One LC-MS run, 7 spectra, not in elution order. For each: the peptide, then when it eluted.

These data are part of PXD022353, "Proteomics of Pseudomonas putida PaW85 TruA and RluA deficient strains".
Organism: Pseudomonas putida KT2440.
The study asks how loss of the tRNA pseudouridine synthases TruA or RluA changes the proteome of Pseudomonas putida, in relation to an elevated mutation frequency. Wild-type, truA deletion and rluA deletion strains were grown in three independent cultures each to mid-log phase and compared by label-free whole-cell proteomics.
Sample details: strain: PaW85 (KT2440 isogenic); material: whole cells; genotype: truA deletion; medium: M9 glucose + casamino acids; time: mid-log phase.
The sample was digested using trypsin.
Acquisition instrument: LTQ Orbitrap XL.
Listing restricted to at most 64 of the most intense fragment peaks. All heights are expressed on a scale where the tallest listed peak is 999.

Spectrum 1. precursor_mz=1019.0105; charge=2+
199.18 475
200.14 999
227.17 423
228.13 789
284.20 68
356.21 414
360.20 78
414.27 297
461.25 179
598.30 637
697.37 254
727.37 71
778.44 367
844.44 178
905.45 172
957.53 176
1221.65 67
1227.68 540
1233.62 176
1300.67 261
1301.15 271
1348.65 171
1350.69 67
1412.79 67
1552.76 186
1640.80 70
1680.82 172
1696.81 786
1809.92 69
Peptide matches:
1) NILGSGFDFELFVHTGAGR, probability 0.99
Assigned peaks: 199.18 int(IL-CO), 200.14 a2, 227.17 int(IL), 228.13 b2, 284.20 int(ILG), 360.20 y4, 461.25 y5, 598.30 y6, 697.37 y7, 844.44 y8, 905.45 y17²⁺, 957.53 y9, 1233.62 y11, 1348.65 y12, 1552.76 y14, 1696.81 y16
Eluted at 224.8 min

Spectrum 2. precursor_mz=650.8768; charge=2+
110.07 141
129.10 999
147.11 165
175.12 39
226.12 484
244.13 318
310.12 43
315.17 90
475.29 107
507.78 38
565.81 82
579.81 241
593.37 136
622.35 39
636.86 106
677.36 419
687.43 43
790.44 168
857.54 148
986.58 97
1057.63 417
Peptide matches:
1) DKAEAVLVKAEK, probability 0.99
Assigned peaks: 129.10 y1-H2O, 147.11 y1, 226.12 b2-H2O, 244.13 b2, 315.17 b3, 475.29 y4, 593.37 y11²⁺, 687.43 y6, 857.54 y8, 986.58 y9, 1057.63 y10
Eluted at 56.1 min

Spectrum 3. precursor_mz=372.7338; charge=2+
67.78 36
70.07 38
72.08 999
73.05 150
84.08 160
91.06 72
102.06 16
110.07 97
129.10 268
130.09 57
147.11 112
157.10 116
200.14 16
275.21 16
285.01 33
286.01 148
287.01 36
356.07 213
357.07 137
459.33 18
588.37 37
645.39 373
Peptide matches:
1) VGELAKK, probability 0.99
Assigned peaks: 72.08 V immonium, 84.08 K-NH3 immonium, 102.06 E immonium, 129.10 a2, 130.09 y1-NH3, 147.11 y1, 157.10 b2, 200.14 int(AK), 275.21 y2, 459.33 y4, 588.37 y5, 645.39 y6
Eluted at 27.4 min

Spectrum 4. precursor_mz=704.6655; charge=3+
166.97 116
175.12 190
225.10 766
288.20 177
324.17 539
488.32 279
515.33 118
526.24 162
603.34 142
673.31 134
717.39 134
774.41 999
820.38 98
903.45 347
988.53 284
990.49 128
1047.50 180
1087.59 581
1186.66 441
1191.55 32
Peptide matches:
1) GMTHVFFTGSGSEGNDTVLR, probability 0.99
Assigned peaks: 175.12 y1, 288.20 y2, 488.32 y4, 526.24 b5, 603.34 y5, 673.31 b6, 717.39 y6, 774.41 y7, 820.38 b7, 903.45 y8, 990.49 y9, 1047.50 y10, 1191.55 y12
Eluted at 138.7 min

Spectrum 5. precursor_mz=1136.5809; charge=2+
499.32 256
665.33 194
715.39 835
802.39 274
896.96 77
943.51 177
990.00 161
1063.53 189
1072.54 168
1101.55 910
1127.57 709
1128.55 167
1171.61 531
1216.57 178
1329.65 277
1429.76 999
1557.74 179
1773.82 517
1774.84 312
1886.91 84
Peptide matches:
1) KGTVITDEVLDGLEHGQWFK, probability 0.99
Assigned peaks: 499.32 b5, 665.33 y5, 715.39 b7, 802.39 y6, 896.96 b17²⁺, 943.51 b9, 990.00 b18²⁺, 1063.53 b19²⁺, 1072.54 y19²⁺, 1101.55 y9, 1127.57 precursor-H2O²⁺, 1171.61 b11, 1216.57 y10, 1329.65 y11, 1773.82 y15, 1886.91 y16
Eluted at 214.6 min

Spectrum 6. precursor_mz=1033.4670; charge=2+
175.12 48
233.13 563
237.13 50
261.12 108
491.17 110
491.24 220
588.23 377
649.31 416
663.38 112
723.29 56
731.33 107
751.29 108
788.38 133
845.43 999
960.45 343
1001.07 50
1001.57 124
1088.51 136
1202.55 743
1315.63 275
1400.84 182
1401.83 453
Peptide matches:
1) [Gln->pyro-Glu]-QYTDPYLNQDPVSAGC[Carbamidomethyl]VR, probability 0.99
Assigned peaks: 175.12 y1, 233.13 int(PY-CO), 261.12 int(PY), 491.17 b4, 491.24 y4, 588.23 b5, 649.31 y6, 723.29 a6, 751.29 b6, 788.38 y14²⁺, 845.43 y8, 960.45 y9, 1088.51 y10, 1202.55 y11, 1315.63 y12
Eluted at 159.5 min

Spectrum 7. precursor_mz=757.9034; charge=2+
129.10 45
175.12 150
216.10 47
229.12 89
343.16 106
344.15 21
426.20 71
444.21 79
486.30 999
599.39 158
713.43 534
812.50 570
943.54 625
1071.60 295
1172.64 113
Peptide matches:
1) LDNTQMVNIPTLR, probability 0.99
Assigned peaks: 175.12 y1, 216.10 int(NT), 229.12 b2, 343.16 b3, 344.15 int(NTQ), 426.20 b4-H2O, 444.21 b4, 486.30 y4, 599.39 y5, 713.43 y6, 812.50 y7, 943.54 y8, 1071.60 y9, 1172.64 y10
Eluted at 152.6 min